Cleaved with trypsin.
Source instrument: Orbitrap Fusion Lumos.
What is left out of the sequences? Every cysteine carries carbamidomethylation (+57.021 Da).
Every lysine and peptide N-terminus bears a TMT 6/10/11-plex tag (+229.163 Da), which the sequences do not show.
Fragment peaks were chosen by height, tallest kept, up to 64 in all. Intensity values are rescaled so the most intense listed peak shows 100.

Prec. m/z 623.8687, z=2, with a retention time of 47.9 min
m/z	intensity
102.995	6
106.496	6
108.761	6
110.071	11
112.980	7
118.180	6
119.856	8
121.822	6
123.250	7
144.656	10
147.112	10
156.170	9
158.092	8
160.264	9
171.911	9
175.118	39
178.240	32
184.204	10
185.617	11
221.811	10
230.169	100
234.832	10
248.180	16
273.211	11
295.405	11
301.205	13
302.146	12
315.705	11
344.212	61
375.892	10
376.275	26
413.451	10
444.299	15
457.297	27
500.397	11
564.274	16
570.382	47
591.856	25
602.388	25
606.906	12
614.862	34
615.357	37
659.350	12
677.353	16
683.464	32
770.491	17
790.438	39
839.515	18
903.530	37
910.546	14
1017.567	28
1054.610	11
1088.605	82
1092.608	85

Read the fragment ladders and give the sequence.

Precursor m/z 623.8687, charge 2+, neutral mass 1245.723 Da.

y ions, from the C-terminus, starting at water plus a proton (19.018):
y1 175.118: +156.100 = R
y(n) 564.274: +389.156 = a stretch of undetermined residues
y(n) 677.353: +113.079 = L/I
y(n) 790.438: +113.085 = L/I
y(n) 903.530: +113.092 = L/I
Last y ion to MH+: 343.20 = N with the terminal +229.16

b ions read from the N-terminal end; the starting point is a proton (1.007):
b1 344.212: +343.205 = N with the terminal +229.16
b2 457.297: +113.085 = L/I
b3 570.382: +113.085 = L/I
b4 683.464: +113.082 = L/I
b5 770.491: +87.027 = S

From b 770.491, y 175.118 and the neutral mass: 302.13 = a stretch of undetermined residues

Partial sequence: NLLLS<302.13>R. Mass does not tell L from I, so L stands for either.

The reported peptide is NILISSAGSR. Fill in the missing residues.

302.13: SAGS, 302.123 by calculation
The whole peptide comes to 1245.724 Da, against 1245.723 measured.

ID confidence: 0.99
Identified fragments:
175.118 y1
564.274 y6
677.353 y7
790.438 y8
903.530 y9
344.212 b1
457.297 b2
570.382 b3
683.464 b4
770.491 b5
158.092 y1-NH3
302.146 y3-NH3
659.350 y7-H2O
839.515 b6-H2O
910.546 b7-H2O
1054.610 b9-H2O
614.862 parent-H2O^2
615.357 parent-NH3^2
230.169 cleaved tag